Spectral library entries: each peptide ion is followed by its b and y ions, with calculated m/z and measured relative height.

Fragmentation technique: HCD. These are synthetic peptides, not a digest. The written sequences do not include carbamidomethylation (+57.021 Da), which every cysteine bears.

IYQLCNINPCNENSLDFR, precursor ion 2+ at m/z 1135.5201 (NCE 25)
175.119 5 y(1)
277.155 7 b(2)
322.187 18 y(2)
405.213 24 b(3)
437.214 12 y(3)
518.297 10 b(4)
637.330 8 y(5)
678.328 3 b(5)
751.373 9 y(6)
792.371 12 b(6)
880.416 7 y(7)
905.455 30 b(7)
933.417 3 y(15)^2+
994.459 6 y(8)
997.446 3 y(16)^2+
1019.498 20 b(8)
1078.978 3 y(17)^2+
1251.542 100 y(10)
1365.585 68 y(11)
1478.669 11 y(12)
1592.712 9 y(13)
1752.743 11 y(14)
1865.827 5 y(15)

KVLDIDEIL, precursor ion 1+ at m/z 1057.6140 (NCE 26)
341.255 4 b(3)
456.282 15 b(4)
569.366 19 b(5)
684.393 23 b(6)
813.435 34 b(7)
926.519 100 b(8)

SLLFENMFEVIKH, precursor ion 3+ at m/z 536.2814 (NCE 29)
156.077 46 y(1)
201.123 80 b(2)
284.172 20 y(2)
314.207 15 b(3)
386.721 3 y(6)^2+
397.256 12 y(3)
461.276 1 b(4)
496.324 11 y(4)
509.263 13 y(8)^2+
573.784 35 y(9)^2+
625.367 16 y(5)
647.318 100 y(10)^2+
703.860 98 y(11)^2+
704.361 69 b(6)
772.435 26 y(6)
835.402 2 b(7)
903.476 8 y(7)
1017.519 17 y(8)
1146.561 17 y(9)
1293.630 1 y(10)

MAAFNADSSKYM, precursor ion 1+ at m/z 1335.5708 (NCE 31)
203.085 27 b(2)
274.122 100 b(3)
313.122 19 y(2)
421.190 23 b(4)
441.217 49 y(3)
528.249 14 y(4)
535.233 38 b(5)
606.270 55 b(6)
615.281 40 y(5)
721.297 51 b(7)
730.308 34 y(6)
801.345 28 y(7)
808.329 20 b(8)
895.361 17 b(9)
915.388 32 y(8)
1023.456 32 b(10)
1062.456 21 y(9)
1133.493 23 y(10)
1186.520 83 b(11)
1204.530 9 y(11)

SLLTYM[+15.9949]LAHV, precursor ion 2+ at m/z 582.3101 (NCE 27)
118.086 2 y(1)
201.123 76 b(2)
255.145 18 y(2)
314.207 19 b(3)
326.182 8 y(3)
375.186 6 y(6)^2+
415.255 12 b(4)
425.710 6 y(7)^2+
439.266 9 y(4)
482.252 30 y(8)^2+
538.794 2 y(9)^2+
586.302 19 y(5)
749.365 53 y(6)
850.413 100 y(7)
963.497 69 y(8)

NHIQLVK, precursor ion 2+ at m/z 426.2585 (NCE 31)
147.113 96 y(1)
246.181 28 y(2)
247.130 9 b(4)^2+
252.109 100 b(2)
303.672 2 b(5)^2+
359.265 15 y(3)
365.193 44 b(3)
369.237 52 y(6)^2+
487.324 17 y(4)
493.252 89 b(4)
600.408 60 y(5)
606.336 60 b(5)
705.404 8 b(6)
737.467 1 y(6)

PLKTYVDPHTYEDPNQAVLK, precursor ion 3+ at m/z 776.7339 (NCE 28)
147.113 4 y(1)
211.144 6 b(2)
260.197 6 y(2)
339.239 6 b(3)
359.265 1 y(3)
440.287 4 b(4)
526.282 1 b(9)^2+
576.806 1 b(10)^2+
603.350 3 b(5)
702.419 3 b(6)
707.852 7 y(12)^2+
756.378 100 y(13)^2+
769.457 17 y(7)
780.372 6 b(13)^2+
817.445 54 b(7)
884.484 4 y(8)
944.957 4 y(16)^2+
985.468 3 b(17)^2+
995.481 10 y(17)^2+
1013.526 4 y(9)
1035.002 3 b(18)^2+
1059.529 7 y(18)^2+
1176.589 7 y(10)
1277.637 10 y(11)

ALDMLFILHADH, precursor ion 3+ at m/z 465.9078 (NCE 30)
156.077 34 y(1)
185.128 52 b(2)
240.104 5 y(4)^2+
271.104 24 y(2)
296.646 5 y(5)^2+
300.155 24 b(3)
342.141 46 y(3)
426.722 43 y(7)^2+
479.200 80 y(4)
483.264 36 y(8)^2+
548.784 15 y(9)^2+
592.284 91 y(5)
606.298 22 y(10)^2+
705.368 80 y(6)
852.436 100 y(7)
965.520 32 y(8)

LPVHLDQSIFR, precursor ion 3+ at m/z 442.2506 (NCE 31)
175.119 13 y(1)
211.144 3 b(2)
322.187 26 y(2)
435.271 18 y(3)
447.271 9 b(4)
508.270 100 y(8)^2+
522.303 30 y(4)
557.804 11 y(9)^2+
606.330 27 y(10)^2+
650.362 29 y(5)
675.382 5 b(6)
765.389 42 y(6)
803.441 1 b(7)
878.473 50 y(7)
890.473 2 b(8)
1015.532 23 y(8)
1114.600 3 y(9)

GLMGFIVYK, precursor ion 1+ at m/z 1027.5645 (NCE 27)
147.113 5 y(1)
310.176 21 y(2)
359.175 11 b(4)
409.245 76 y(3)
506.243 73 b(5)
522.329 45 y(4)
619.327 96 b(6)
669.397 12 y(5)
718.396 100 b(7)
726.419 30 y(6)
857.459 27 y(7)
881.459 48 b(8)

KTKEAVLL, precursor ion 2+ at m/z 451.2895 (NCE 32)
132.102 54 y(1)
230.150 8 b(2)
245.186 56 y(2)
279.666 2 b(5)^2+
329.200 13 b(6)^2+
358.245 7 b(3)
385.742 15 b(7)^2+
487.287 6 b(4)
558.325 25 b(5)
657.393 100 b(6)
672.429 18 y(6)
770.477 43 b(7)
773.477 12 y(7)